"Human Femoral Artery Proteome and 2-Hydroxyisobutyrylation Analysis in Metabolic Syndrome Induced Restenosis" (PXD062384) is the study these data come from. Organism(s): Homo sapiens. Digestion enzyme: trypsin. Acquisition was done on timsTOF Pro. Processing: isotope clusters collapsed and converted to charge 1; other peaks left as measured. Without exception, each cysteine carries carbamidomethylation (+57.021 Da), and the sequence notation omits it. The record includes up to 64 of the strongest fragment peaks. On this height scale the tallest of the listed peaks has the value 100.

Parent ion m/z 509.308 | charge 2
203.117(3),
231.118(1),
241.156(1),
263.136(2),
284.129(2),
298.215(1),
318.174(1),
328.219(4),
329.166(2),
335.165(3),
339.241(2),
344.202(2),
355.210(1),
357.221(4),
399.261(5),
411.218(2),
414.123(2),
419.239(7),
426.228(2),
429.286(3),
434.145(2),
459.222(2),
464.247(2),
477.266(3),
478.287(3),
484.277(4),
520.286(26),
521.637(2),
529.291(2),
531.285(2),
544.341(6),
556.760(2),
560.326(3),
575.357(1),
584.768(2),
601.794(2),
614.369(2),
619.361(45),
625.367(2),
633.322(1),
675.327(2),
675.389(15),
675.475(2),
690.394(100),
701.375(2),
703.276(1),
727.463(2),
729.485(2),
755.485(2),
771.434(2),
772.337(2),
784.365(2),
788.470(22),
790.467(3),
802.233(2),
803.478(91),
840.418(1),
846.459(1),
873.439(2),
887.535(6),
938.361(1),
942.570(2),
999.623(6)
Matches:
1. TILAVTRPF 0.50
2. TLLAVTRPF 0.50
Annotated peaks (best match): y2 at 263.14, int ILA at 298.22, b3 at 328.22, int TRP at 355.21, b4 at 399.26, y3 at 419.24, y4 at 520.29, y5 at 619.36, y6 at 690.39, b7 at 755.49, y7 at 803.48